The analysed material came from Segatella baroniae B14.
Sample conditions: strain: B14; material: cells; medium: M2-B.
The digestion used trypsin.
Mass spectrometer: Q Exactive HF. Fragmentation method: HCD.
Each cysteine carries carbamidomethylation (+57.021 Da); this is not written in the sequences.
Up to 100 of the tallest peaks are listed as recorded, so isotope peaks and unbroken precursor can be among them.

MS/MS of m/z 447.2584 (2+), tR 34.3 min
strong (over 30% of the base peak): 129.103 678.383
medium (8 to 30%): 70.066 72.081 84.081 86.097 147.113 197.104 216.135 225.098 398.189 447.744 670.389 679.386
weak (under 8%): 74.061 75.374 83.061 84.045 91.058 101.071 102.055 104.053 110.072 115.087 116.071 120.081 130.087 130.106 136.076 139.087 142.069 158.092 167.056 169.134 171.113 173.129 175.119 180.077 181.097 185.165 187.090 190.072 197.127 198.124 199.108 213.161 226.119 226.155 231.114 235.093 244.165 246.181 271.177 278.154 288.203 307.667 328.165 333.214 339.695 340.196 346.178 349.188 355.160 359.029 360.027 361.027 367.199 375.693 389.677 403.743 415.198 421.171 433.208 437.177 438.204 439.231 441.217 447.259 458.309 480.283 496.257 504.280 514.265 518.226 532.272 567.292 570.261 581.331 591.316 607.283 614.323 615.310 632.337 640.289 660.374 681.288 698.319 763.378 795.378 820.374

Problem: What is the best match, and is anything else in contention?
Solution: SKPTFSVK
Probability correct: 99%
Lower-ranked matches: nothing close

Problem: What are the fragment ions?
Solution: 70.066 is immonium P, 72.081 is immonium V, 74.061 is immonium T, 84.081 is immonium K-NH3, 120.081 is immonium F, 129.103 is y1-H2O, 130.087 is y1-NH3, 130.106 is y1-H2O iso1, 147.113 is y1, 198.124 is b2-H2O, 199.108 is b2-NH3, 216.135 is b2, 246.181 is y2, 328.165 is int. PTF-H2O, 333.214 is y3, 339.695 is y6^2, 340.196 is y6^2 iso1, 346.178 is int. PTF, 403.743 is y7^2, 433.208 is int. PTFS, 447.259 is prec^2, 480.283 is y4, 581.331 is y5, 660.374 is y6-H2O, 678.383 is y6, 679.386 is y6 iso1

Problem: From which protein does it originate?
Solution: Putative RagA protein (PBR_0001, D8DXH1), residues 233 to 240.

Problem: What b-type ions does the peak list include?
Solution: b2.

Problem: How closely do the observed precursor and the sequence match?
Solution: Compared with the calculated m/z (447.2582), the error amounts to +0.5 ppm.

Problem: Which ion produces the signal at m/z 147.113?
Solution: Peak m/z 147.113 -> y1: the last residue (K), charge 1+.